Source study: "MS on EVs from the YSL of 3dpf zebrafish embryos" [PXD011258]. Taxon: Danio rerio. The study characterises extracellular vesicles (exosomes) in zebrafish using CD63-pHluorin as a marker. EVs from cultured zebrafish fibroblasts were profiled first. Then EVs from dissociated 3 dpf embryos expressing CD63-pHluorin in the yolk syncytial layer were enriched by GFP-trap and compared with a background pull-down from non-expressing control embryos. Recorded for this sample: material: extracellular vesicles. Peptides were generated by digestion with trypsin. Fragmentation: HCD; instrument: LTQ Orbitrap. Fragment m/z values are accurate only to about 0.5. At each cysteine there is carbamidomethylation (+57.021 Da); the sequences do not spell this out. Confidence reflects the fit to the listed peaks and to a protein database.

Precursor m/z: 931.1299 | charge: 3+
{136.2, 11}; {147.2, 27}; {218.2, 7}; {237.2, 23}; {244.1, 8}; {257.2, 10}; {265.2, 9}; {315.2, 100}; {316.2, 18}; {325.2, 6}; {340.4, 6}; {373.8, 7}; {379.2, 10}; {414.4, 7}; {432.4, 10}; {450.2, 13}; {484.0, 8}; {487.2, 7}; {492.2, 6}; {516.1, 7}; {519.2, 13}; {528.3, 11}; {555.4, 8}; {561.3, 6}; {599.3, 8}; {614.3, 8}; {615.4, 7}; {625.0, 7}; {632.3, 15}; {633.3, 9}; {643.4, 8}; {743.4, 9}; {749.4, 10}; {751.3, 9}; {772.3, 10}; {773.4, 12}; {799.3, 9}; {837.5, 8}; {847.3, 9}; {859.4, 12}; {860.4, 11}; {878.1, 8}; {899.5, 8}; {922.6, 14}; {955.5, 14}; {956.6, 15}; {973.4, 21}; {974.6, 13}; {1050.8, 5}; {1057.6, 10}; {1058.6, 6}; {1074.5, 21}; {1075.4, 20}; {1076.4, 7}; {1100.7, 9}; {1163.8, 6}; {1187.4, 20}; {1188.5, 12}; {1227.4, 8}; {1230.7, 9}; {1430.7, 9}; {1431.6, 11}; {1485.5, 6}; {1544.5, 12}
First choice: TYNASITLQQQLNELTNSEDNVPAK (near certain)
Molecular formula: C118H191N33O45 | Monoisotopic mass: 2790.3672 Da | Error: +0.2 ppm | Bonds covered: 14 of 24 | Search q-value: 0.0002 | Source protein: DNA topoisomerase I (top1a, Q1ED17) | Protein positions: 584-608 | Taxon: Danio rerio | Observed mass: 2790.368 Da
Explained peaks: 315.2: y3, 147.2: y1, 237.2: a2, 973.4: y9, 1074.5: y10, 632.3: b6-H2O, 955.5: y17-H2O++ or y9-H2O, 519.2: b5-H2O, 974.6: y9 isotope, 450.2: b4, 859.4: y8, 528.3: y5, 379.2: b3, 772.3: y7 or y14++, 751.3: b7, 265.2: b2, 1430.7: y13, 643.4: y6, 414.4: y4, 487.2: y9++, 218.2: y2